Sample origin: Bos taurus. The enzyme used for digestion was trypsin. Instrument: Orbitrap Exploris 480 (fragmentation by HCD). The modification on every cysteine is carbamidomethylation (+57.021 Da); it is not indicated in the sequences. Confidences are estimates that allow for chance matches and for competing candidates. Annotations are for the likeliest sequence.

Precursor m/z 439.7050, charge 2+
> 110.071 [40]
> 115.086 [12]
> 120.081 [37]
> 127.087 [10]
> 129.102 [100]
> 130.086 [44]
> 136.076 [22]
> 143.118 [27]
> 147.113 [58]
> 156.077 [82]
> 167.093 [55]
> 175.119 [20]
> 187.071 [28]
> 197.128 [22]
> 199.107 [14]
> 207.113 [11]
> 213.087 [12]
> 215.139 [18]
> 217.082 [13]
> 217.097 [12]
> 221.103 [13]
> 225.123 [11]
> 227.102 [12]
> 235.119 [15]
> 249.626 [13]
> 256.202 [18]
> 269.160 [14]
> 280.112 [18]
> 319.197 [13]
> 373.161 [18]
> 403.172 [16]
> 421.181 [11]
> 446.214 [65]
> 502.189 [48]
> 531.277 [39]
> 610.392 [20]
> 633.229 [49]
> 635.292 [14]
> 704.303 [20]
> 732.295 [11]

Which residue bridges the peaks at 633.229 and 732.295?
Gap: 99.066 | Match: valine (V) | Residue mass: 99.068

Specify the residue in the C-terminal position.
K, lysine.

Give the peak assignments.
147.113 y1+ +K, 502.189 b4+, 633.229 b5+ +M, 732.295 b6+ +V, 129.102 y1-H2O+, 130.086 y1-NH3+, 704.303 a6+

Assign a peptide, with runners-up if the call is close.
DRDDMVK (confidence 0.90)

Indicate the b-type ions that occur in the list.
b4, b5 and b6.

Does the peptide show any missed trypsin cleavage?
1; cleavage was missed after R2.